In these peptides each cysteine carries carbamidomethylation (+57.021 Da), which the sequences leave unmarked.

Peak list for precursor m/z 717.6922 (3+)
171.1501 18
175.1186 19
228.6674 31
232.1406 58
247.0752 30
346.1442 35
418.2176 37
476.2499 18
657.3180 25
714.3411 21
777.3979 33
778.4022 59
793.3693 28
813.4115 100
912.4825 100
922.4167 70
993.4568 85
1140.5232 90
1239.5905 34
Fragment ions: b8 (813.4115); b9 (912.4825); y9 (1140.5232); y8 (993.4568); y7 (922.4167); y2 (232.1406); y3 (418.2176); y10 (1239.5905); y6 (793.3693); b7 (714.3411); y1 (175.1186)
Best match: GVKDNEAVVVFAENNFWGR, very high, 99%
Monoisotopic mass: 2150.0545 Da | Intensity explained: 72% | From protein: Probable ornithine aminotransferase, mitochondrial (oatr-1, Q18040) | Location: 143-161 | Residues whose order the peaks leave open: G1-A7, N14-F16

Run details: Organism of origin: Caenorhabditis elegans. Sample details: material: whole animals, neuronal proteins labelled by TurboID; genotype: pan-neuronal pkc-1(A160E) gain of function; pan-neuronal TurboID; time: young adult; extract: streptavidin-enriched proteins, total peptides. The protein sample was treated with trypsin for digestion. MS/MS on Q Exactive HF, fragmentation by HCD.